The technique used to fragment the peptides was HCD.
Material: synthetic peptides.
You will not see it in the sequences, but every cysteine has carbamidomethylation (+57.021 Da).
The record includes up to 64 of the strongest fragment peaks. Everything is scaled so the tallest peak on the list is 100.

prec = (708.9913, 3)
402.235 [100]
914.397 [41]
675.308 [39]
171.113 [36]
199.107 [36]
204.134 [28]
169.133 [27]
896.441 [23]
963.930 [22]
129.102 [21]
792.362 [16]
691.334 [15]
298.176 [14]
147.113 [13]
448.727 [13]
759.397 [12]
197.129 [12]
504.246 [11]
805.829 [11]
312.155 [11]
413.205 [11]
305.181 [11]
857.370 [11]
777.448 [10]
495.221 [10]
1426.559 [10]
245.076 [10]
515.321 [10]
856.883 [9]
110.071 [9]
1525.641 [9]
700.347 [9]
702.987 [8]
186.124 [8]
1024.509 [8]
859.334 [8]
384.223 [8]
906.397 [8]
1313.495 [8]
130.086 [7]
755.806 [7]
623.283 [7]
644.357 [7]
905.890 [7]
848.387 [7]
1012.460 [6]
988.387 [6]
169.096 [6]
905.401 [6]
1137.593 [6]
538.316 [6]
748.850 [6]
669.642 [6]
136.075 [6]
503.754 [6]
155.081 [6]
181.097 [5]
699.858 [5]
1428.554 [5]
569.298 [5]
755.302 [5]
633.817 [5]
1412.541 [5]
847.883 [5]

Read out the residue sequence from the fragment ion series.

Precursor m/z 708.9913 at 3+ works out to 2123.952 Da neutral mass.

The y series is read from the C-terminus and starts from water plus a proton (19.018):
y1 147.113: +128.095 = K
y2 204.134: +57.021 = G
y3 305.181: +101.047 = T
y4 402.235: +97.054 = P
y5 515.321: +113.086 = L/I
y6 644.357: +129.036 = E
y7 759.397: +115.040 = D
y8 896.441: +137.044 = H
y9 1024.509: +128.068 = Q
y10 1137.593: +113.084 = L/I
End of the y ladder to MH+: 987.37 = a gap, left open

b-ion series, N-terminus onward, starting at 1.007 (a proton):
b2 199.107: +198.100 = a gap, perhaps P + T
b3 298.176: +99.069 = V
b4 413.205: +115.029 = D
b? 859.334: +446.129 = a gap, left open
b? 988.387: +129.053 = E

From these steps alone: [gap 198.100]VD[gap 446.129]ELQHDELPTGK. I and L are not distinguished.

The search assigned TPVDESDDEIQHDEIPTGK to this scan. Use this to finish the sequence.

198.100 = TP (calculated 198.100)
446.129 = ESDD (calculated 446.129)
Calculated mass 2123.949 Da; observed 2123.952 Da.

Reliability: very high
Peak assignments:
- H immonium, 110.071
- y1-H2O, 129.102
- y1-NH3, 130.086
- y1, 147.113
- PV-CO internal, 169.133
- a2, 171.113
- b2-H2O, 181.097
- y2-H2O, 186.124
- PV internal, 197.129
- b2, 199.107
- y2, 204.134
- DE internal, 245.076
- b3, 298.176
- y3, 305.181
- PVD internal, 312.155
- y4-H2O, 384.223
- y4, 402.235
- b4, 413.205
- y8++, 448.727
- HDEI internal, 495.221
- y9-H2O++, 503.754
- y9-NH3++, 504.246
- y5, 515.321
- y10++, 569.298
- y11++, 633.817
- y6, 644.357
- y18+++, 675.308
- y12++, 691.334
- precursor-H2O+++, 702.987
- y13++, 748.850
- y7, 759.397
- y14++, 792.362
- b14++, 805.829
- y15-H2O++, 847.883
- y15-H2O++ 13C, 848.387
- y15++, 856.883
- b8, 859.334
- y8, 896.441
- y16-H2O++, 905.401
- y16-NH3++, 905.890
- y16-NH3++ 13C, 906.397
- y16++, 914.397
- y17++, 963.930
- b9, 988.387
- y18++, 1012.460
- y9, 1024.509
- y10, 1137.593